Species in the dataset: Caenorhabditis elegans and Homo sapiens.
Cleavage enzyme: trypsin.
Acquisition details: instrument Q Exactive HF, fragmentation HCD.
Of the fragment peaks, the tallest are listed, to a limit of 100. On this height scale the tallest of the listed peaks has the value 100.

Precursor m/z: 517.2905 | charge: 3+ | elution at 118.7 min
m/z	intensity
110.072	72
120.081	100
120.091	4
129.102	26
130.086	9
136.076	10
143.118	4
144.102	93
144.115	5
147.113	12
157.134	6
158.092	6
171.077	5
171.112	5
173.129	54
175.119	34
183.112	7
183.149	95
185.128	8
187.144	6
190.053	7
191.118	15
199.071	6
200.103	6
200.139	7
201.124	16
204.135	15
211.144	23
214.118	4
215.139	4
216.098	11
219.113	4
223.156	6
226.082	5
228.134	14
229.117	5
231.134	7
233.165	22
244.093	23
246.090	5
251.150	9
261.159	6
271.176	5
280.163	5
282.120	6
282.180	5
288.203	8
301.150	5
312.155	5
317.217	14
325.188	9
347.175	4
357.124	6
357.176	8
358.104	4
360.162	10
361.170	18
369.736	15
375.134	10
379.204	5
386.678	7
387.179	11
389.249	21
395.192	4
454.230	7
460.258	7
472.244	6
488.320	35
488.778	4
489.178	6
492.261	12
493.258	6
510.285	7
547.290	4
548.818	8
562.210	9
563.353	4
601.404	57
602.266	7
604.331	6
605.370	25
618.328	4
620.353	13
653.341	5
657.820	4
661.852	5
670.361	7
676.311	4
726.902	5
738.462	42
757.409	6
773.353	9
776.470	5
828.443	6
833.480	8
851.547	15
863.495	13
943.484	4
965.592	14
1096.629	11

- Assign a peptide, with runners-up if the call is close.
  PLNEMNLHLVTIR
Confidence: 0.99

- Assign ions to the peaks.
  175.119  y1
288.203  y2
389.249  y3
488.320  y4
601.404  y5
738.462  y6
369.736  y6++
851.547  y7
965.592  y8
1096.629  y9
548.818  y9++
670.361  y11++
726.902  y12++
211.144  b2
325.188  b3
454.230  b4
158.092  y1-NH3
271.176  y2-NH3
604.331  y10-H2O++
661.852  y11-NH3++
183.149  a2
357.124  internal-NEM-H2O
357.176  internal-LNE
375.134  internal-NEM
489.178  internal-NEMN
110.072  immonium H

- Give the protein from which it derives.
  Transmembrane protein 98 (CELE_K10C3.4, O45665, Caenorhabditis elegans), residues 183 to 195.

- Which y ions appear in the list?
  y1, y2, y3, y4, y5, y6, y7, y8, y9, y11 and y12.